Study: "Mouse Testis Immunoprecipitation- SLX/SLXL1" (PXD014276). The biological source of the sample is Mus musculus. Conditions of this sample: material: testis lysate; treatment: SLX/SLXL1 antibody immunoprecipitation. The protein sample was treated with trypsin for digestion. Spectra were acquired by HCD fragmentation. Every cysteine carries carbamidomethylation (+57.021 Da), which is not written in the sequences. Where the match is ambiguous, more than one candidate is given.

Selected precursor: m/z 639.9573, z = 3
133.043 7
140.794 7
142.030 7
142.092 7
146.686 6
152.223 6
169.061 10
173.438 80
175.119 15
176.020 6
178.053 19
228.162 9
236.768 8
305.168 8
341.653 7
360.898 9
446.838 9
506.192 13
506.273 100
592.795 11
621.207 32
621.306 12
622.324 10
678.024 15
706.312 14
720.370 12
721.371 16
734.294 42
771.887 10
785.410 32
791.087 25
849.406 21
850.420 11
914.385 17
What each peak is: 133.04 (Imm-C(cam)) | 175.12 (y1) | 506.27 (y4) | 592.80 (y10^2+) | 621.21 (b5) | 621.31 (y5) | 720.37 (y6) | 734.29 (b6) | 849.41 (y7) | 914.39 (b8-18)
What it could be:
1. (-17.03)-QPCHDIPTHEVDPSFR - 90%
Modified residues: cyclisation to pyroglutamate on the N-terminus
Chemical formula: C83H120N24O27S
Cleavages seen: 7 of 15
Protein: Fibrous sheath-interacting protein 2-like (Fsip2l, A2AF73)
Location: 632-647
Organism: Mus musculus
Stretches of unproven order: Q1-D5, P7-H9, P13-F15